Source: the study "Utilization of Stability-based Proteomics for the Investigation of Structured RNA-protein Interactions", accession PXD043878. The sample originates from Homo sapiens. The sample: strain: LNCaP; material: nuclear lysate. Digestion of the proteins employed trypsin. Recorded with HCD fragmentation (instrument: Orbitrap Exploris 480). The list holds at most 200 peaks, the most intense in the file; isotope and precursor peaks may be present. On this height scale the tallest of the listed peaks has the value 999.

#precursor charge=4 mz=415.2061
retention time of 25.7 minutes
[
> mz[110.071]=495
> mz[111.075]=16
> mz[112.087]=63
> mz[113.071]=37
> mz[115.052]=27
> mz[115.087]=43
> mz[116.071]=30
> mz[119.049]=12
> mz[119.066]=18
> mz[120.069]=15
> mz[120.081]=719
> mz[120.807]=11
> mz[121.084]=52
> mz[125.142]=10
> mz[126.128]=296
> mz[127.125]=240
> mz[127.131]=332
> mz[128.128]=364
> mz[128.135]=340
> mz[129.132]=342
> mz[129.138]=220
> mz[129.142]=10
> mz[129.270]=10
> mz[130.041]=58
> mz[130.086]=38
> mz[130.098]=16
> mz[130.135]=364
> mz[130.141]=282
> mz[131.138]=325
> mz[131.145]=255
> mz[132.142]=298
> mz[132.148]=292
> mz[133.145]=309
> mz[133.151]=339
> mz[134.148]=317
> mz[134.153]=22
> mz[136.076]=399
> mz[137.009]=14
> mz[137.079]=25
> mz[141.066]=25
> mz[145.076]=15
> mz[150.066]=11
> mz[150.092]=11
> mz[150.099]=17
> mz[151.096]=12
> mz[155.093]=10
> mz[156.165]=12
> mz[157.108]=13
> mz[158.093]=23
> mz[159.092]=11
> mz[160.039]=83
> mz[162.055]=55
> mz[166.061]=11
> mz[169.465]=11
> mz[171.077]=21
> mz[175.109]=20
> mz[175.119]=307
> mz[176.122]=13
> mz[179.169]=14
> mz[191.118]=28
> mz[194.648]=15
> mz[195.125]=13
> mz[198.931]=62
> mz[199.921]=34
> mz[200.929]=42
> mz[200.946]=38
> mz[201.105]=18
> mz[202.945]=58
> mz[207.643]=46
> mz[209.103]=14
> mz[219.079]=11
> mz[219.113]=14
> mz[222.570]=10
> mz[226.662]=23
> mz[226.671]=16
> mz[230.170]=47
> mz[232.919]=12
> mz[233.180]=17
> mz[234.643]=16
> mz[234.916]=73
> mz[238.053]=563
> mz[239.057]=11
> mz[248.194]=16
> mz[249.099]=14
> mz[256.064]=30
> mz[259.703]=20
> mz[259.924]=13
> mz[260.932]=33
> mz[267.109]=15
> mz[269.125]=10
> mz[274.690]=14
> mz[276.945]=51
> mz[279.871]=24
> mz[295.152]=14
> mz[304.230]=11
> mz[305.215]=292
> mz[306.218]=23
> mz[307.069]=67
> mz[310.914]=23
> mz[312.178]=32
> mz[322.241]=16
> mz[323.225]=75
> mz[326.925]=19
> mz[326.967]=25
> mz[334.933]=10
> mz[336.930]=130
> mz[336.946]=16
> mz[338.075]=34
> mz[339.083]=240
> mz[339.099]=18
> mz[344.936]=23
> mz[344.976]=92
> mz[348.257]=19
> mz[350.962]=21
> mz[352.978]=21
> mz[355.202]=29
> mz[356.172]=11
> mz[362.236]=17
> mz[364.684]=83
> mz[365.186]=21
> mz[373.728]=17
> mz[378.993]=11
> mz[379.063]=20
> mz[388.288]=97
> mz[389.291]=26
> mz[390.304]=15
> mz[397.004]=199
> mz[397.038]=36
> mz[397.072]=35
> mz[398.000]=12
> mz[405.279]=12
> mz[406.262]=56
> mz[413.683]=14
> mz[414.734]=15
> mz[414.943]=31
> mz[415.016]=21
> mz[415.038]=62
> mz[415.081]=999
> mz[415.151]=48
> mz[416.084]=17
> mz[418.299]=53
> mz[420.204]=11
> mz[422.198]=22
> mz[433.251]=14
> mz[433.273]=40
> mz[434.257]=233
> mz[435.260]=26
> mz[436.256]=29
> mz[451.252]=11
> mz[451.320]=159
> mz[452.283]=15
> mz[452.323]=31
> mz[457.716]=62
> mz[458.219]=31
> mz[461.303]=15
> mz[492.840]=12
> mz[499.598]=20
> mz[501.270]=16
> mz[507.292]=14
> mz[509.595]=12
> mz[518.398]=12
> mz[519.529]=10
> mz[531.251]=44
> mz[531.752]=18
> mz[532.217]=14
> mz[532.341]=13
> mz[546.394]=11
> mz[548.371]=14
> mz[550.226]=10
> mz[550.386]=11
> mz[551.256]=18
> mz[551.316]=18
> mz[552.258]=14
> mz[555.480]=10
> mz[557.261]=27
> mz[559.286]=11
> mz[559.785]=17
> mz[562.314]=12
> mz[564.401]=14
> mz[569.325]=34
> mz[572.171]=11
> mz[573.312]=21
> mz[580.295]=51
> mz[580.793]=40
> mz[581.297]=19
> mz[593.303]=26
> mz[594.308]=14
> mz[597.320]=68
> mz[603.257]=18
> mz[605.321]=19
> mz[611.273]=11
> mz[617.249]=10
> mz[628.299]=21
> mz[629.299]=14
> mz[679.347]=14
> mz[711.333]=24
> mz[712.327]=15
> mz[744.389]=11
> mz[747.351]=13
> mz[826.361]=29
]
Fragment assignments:
m/z 175.12: y1 +R
m/z 312.18: y2 +H
m/z 234.64: y3++ +R
m/z 364.68: y5++ +ME
m/z 422.20: y6++ +D
m/z 457.72: y7++ +A
m/z 531.25: y8++ +F
m/z 434.26: b1 +[+304.2071]-E
m/z 597.32: b2 +Y
m/z 744.39: b3 +F
m/z 157.11: y1-H2O
m/z 158.09: y1-NH3
m/z 295.15: y2-NH3
m/z 451.25: y3-NH3
m/z 580.30: y4-NH3
m/z 711.33: y5-NH3
m/z 356.17: y5-NH3++
m/z 826.36: y6-NH3
m/z 406.26: a1
m/z 569.33: a2
m/z 191.12: int(FA-CO)
m/z 219.11: int(FA)
m/z 532.22: int(DMER)
m/z 110.07: H immonium
m/z 112.09: R-NH3 immonium
m/z 120.08: F immonium
m/z 136.08: Y immonium
m/z 305.22: cleaved tag
m/z 126.13: reporter
m/z 127.13: reporter
m/z 127.13: reporter
m/z 128.13: reporter
m/z 128.14: reporter
m/z 129.13: reporter
m/z 129.14: reporter
m/z 129.14: reporter
m/z 130.14: reporter
m/z 130.14: reporter
m/z 131.14: reporter
m/z 131.15: reporter
m/z 132.14: reporter
m/z 132.15: reporter
m/z 133.15: reporter
m/z 133.15: reporter
m/z 134.15: reporter
m/z 134.15: reporter
m/z 111.08: H immonium isotope
m/z 121.08: F immonium isotope
m/z 137.08: Y immonium isotope
m/z 176.12: y1 isotope
m/z 306.22: cleaved tag isotope
m/z 365.19: y5++ isotope
m/z 435.26: b1 isotope
m/z 458.22: y7++ isotope
m/z 531.75: y8++ isotope
m/z 581.30: y4-NH3 isotope
Top candidate: [+304.2071]-EYFADMERHR, probability 99%
Modified residues: a TMTpro tag on the N-terminus
Formula: C66[13C]7H109N19[15N]2O21S
Precursor mass error: -3.0 ppm
Matched intensity: 60%
Bond coverage: 8 of 9
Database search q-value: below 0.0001
Protein's organism: Homo sapiens
Order not fixed by the main ion series: M6-E7